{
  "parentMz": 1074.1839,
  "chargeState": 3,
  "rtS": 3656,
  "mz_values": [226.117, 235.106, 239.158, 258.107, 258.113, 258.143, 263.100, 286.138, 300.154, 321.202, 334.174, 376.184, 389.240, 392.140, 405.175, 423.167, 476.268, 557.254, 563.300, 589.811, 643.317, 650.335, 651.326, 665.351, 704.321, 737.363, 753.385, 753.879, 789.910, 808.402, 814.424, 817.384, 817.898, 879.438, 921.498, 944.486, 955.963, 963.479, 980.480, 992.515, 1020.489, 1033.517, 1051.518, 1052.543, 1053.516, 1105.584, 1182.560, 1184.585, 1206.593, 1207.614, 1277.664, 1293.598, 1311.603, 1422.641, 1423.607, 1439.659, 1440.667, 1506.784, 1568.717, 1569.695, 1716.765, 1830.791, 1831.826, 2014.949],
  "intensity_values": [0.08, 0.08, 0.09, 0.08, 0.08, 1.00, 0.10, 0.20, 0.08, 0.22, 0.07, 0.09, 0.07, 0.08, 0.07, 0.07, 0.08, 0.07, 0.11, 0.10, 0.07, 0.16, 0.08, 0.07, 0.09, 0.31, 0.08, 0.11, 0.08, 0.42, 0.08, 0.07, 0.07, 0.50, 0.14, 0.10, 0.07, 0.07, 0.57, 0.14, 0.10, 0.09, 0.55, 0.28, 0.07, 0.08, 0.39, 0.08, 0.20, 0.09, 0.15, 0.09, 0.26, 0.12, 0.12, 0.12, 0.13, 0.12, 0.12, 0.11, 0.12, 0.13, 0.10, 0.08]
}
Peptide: [Carbamidomethyl]-DIKEKLC[Carbamidomethyl]YVALDFEQEMATAASSSSLEK
Est. probability: 70%
Measured neutral mass: 3219.530 Da
Peak labels:
  389.240 y3
  476.268 y4
  563.300 y5
  650.335 y6
  737.363 y7
  808.402 y8
  879.438 y9
  980.480 y10
  1051.518 y11
  1182.560 y12
  1311.603 y13
  1439.659 y14
  1568.717 y15
  1830.791 y17
  2014.949 y19
  286.138 b2
  944.486 b7
  1206.593 b9
  1277.664 b10
  753.385 b12^2+
  1033.517 y11-H2O
  1293.598 y13-H2O
  1422.641 y14-NH3
  817.898 b13-H2O^2+
  258.143 a2
  235.106 internal DF-CO
  258.107 internal EQ
  263.100 internal DF
  300.154 internal ALD
  334.174 internal YVA
  376.184 internal LDF
  405.175 internal FEQ
  423.167 internal C[Carbamidomethyl]YV
  1440.667 y14 M+1

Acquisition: Sample details: material: lung. Protein cleavage by trypsin. The experiment used HCD for fragmentation.